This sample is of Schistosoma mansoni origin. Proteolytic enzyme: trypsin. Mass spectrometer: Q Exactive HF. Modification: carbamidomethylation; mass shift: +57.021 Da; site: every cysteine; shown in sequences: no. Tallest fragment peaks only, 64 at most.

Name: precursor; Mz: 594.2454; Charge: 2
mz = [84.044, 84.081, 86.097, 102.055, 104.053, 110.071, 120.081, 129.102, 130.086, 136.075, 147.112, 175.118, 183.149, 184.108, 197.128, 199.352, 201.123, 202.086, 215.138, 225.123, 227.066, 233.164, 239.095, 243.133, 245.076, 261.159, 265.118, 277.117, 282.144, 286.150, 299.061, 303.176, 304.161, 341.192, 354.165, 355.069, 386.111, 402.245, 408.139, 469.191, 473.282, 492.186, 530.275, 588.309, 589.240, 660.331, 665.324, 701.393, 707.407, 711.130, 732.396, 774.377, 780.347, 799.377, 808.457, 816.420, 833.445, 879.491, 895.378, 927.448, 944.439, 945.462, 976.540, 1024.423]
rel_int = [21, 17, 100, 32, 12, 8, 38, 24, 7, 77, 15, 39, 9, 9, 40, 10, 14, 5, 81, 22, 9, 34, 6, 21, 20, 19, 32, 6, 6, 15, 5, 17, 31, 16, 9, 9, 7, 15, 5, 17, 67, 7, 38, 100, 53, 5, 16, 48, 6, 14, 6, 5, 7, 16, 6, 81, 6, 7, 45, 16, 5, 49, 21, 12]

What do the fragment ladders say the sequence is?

For the precursor at m/z 594.2454 in charge state 2+, the neutral mass is 1186.476 Da.

y ions: C-terminus first, starting mass water plus a proton (19.018):
y1 175.118: +156.100 = R
y2 304.161: +129.043 = E
y? 665.324: +361.163 = an open gap
y? 780.347: +115.023 = D
y? 895.378: +115.031 = D
y? 1024.423: +129.045 = E
Between the last y ion and the whole peptide (MH+): 163.06 = Y

That gives YEDD[gap 361.163]ER; these steps do not settle the rest.

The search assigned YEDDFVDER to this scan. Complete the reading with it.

- FVD: calculated 361.164, observed 361.163
Calculated mass 1186.478 Da; observed 1186.476 Da.

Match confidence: 99%
Peak labels: {"Imm-Y": 136.075, "y7": 895.378, "y1": 175.118, "Imm-F": 120.081, "Imm-E": 102.055, "a2": 265.118, "y2": 304.161, "Imm-E-H2O": 84.044, "y5": 665.324, "y2-H2O": 286.150, "y8": 1024.423, "y6": 780.347, "b3": 408.139}
Probably co-isolated: ELEDIDAVQR (2+), giving b2 243.133, y2 303.176, y3 402.245, y4 473.282, y5 588.309, y6 701.393, y7 816.420, y8 945.462